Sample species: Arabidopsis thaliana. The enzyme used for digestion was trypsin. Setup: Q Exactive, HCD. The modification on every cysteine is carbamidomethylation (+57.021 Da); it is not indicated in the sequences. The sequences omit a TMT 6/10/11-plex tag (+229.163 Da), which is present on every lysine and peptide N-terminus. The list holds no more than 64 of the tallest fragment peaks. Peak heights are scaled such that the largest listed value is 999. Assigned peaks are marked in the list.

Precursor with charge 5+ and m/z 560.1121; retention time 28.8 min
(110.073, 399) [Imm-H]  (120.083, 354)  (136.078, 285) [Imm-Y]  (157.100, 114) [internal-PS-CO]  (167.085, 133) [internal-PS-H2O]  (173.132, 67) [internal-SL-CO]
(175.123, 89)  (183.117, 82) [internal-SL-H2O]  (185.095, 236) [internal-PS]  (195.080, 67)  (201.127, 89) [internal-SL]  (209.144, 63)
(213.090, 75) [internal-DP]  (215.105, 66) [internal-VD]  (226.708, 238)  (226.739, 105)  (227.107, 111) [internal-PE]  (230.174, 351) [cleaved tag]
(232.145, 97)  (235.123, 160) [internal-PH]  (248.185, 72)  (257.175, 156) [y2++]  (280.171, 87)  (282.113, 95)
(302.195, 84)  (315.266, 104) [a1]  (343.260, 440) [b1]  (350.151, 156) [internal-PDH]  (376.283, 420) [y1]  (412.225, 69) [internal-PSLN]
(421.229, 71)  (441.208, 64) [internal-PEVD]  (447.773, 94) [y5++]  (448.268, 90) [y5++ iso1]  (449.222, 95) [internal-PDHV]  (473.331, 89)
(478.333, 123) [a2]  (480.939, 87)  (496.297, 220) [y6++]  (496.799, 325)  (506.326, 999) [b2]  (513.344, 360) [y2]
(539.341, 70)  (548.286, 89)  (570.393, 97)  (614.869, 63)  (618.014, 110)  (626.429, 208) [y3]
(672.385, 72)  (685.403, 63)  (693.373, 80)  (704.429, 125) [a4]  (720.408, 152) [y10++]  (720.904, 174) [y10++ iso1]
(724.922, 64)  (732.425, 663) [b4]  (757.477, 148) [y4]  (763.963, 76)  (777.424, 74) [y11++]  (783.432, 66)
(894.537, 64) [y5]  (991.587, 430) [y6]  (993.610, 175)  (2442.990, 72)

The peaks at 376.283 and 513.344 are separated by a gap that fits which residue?
With a residue mass of 137.059, histidine (H) matches the gap of 137.061.

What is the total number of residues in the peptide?
Residue count: 20.

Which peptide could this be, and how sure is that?
LYPEVDPSLNPDHVPHMLHK
Chance of being right: 99%

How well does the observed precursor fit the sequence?
+14.5 ppm, based on a calculated m/z of 560.1040.

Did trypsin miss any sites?
Zero.

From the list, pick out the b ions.
b1, b2 and b4.

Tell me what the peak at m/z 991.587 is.
The ion y6 gives the peak at m/z 991.587; it corresponds to the last 6 residues (PHMLHK), charge 1+.